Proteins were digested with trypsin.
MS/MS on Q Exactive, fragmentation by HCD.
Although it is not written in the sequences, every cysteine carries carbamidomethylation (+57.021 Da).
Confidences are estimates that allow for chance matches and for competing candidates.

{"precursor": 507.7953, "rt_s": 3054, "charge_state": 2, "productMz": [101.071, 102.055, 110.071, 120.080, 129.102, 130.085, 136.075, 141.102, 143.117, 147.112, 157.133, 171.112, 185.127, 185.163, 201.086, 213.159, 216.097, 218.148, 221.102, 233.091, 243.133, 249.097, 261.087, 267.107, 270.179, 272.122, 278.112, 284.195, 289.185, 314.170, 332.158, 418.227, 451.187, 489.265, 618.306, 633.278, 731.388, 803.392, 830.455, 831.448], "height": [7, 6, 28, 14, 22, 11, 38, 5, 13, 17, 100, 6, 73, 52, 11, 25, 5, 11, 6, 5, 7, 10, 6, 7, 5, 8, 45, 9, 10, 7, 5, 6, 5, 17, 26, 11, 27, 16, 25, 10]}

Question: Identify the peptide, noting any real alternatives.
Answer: AIVLEAEAAK
Confidence: high, 99%

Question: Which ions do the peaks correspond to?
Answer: 147.112 (y1 +K), 218.148 (y2 +A), 289.185 (y3 +A), 418.227 (y4 +E), 489.265 (y5 +A), 618.306 (y6 +E), 731.388 (y7 +L), 830.455 (y8 +V), 185.127 (b2 +AI), 284.195 (b3 +V), 129.102 (y1-H2O), 130.085 (y1-NH3), 157.133 (a2), 185.163 (int IV-CO), 201.086 (int EA), 213.159 (int IV), 243.133 (int LE), 272.122 (int AEA), 314.170 (int LEA), 102.055 (imm E)

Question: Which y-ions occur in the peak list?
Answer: y1, y2, y3, y4, y5, y6, y7 and y8.

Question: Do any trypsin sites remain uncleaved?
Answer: No.